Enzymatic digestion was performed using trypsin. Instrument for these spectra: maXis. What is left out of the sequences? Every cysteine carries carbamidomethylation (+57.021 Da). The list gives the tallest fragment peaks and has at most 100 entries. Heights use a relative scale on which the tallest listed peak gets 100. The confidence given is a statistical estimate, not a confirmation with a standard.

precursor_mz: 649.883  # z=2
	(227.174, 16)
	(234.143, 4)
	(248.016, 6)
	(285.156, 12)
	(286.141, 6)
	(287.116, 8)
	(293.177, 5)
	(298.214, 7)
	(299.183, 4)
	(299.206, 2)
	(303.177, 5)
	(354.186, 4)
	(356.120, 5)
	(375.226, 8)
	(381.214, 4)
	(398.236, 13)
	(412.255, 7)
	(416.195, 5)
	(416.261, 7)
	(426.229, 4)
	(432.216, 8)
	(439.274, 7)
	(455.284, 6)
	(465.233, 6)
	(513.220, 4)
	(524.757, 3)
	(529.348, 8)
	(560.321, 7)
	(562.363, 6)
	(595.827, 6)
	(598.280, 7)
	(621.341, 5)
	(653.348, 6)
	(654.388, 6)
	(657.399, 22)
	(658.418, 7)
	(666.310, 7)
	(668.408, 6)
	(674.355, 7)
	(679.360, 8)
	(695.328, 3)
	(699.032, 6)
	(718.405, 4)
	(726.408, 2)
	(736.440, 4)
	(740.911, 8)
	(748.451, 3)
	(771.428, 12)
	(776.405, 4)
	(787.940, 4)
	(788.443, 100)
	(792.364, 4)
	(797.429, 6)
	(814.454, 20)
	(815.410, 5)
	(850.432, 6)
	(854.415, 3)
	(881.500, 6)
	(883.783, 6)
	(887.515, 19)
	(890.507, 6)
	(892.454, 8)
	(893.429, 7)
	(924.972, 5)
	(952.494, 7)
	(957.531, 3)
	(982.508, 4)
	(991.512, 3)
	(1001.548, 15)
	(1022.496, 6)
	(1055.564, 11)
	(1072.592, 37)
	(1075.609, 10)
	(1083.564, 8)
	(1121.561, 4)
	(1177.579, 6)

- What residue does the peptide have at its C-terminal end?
  Arginine [R].

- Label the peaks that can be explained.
  227.17 is b2, 285.16 is int ANV, 298.21 is b3, 303.18 is y2, 412.26 is b4, 416.20 is int ANVM, 416.26 is y3, 529.35 is y4, 657.40 is y5, 771.43 is y6-NH3, 788.44 is y6, 887.52 is y7, 1001.55 is y8, 1055.56 is y9-NH3, 1072.59 is y9

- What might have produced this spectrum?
  LLANVMQLLQR
How sure: high, 99%
Runners-up: none

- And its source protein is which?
  Outer envelope protein 64, chloroplastic (OEP64, Q9LVH5), residues 302 to 312; the same sequence is also encoded elsewhere (other genes: 3).

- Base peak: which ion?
  What appears at m/z 788.443 is y6, namely the last 6 residues (MQLLQR), charge 1+.